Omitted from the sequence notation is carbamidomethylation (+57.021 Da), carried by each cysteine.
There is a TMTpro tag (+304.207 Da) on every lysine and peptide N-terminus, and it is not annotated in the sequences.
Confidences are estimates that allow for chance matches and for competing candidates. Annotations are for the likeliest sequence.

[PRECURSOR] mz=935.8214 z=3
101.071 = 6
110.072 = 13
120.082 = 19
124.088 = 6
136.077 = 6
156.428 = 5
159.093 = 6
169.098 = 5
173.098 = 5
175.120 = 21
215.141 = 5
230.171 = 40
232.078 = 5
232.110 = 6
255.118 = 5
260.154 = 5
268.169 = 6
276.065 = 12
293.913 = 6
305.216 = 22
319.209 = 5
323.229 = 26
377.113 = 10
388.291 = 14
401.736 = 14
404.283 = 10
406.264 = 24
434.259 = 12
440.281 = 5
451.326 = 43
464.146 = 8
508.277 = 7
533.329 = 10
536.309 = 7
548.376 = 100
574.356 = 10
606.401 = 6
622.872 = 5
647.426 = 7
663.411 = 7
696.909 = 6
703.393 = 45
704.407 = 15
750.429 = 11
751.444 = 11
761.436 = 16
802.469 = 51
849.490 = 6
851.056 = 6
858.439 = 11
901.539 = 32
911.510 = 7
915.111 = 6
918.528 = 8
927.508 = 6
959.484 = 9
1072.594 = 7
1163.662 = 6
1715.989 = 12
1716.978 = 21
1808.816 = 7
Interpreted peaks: y(1) +K (451.33), y(2) +P (548.38), y(3) +D (663.41), y(4) +S (750.43), y(5) +V (849.49), b(1) +T (406.26), b(3) +PA (574.36), b(4) +E (703.39), b(5) +V (802.47), b(6) +V (901.54), internal PA (169.10), internal IT (215.14), internal AC (232.08), internal CD (276.07), internal TCD (377.11), internal STCD (464.15), imm. F (120.08), whole tag (305.22)
Proposed sequence: TPAEVVSTCDITFACVSDPK [0.99]
Molecular formula: C109[13C]14H199N25[15N]4O40S2 | Mass error: +7.2 ppm | Explained intensity: 50% | Bonds covered: 10 of 19 | Protein match: Cytokine-like nuclear factor N-PAC (Glyr1, Q922P9) | Residues: 309-328 | Taxon: Mus musculus | Measured neutral mass: 2804.442 Da | Order taken from the database: P2-A3, S7-C15

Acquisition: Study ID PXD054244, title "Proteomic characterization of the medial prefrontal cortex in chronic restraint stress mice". This one is from Mus musculus. Proteins were proteolysed with trypsin. Note that the instrument was Orbitrap Fusion Lumos.